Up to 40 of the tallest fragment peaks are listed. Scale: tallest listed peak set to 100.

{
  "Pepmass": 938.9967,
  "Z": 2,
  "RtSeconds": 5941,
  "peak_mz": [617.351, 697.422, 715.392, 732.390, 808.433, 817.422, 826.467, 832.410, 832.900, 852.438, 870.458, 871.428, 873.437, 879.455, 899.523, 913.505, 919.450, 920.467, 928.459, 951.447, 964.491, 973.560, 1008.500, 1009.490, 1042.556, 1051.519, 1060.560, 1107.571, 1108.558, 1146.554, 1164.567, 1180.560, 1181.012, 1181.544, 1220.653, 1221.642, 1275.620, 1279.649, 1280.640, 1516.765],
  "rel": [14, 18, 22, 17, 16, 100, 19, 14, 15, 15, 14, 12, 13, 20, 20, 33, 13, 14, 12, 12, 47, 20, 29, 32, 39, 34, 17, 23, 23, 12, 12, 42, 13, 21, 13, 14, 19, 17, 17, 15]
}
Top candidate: AVNSLLVESFPDLMSVR 90%
Mods: none
Theoretical neutral mass: 1875.9764 Da
Mass error: +1.3 ppm
Intensity explained: 44%
Residues whose order the peaks leave open: A1-L6, P11-M14, S15-R17
Assigned peaks:
| m/z | ion |
|---|---|
| 817.422 | y_7+ |
| 964.491 | y_8+ |
| 1180.560 | y_10+ |
| 1042.556 | b_10-H2O+ |
| 1051.519 | y_9+ |
| 913.505 | b_9+ |
| 826.467 | b_8+ |
| 697.422 | b_7+ |
| 1279.649 | y_11+ |
| 1060.560 | b_10+ |
| 1516.765 | b_14+ |

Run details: Protein digestion was performed with trypsin. The peptide ions were fragmented by CID; the mass spectrometer was LTQ Orbitrap Velos.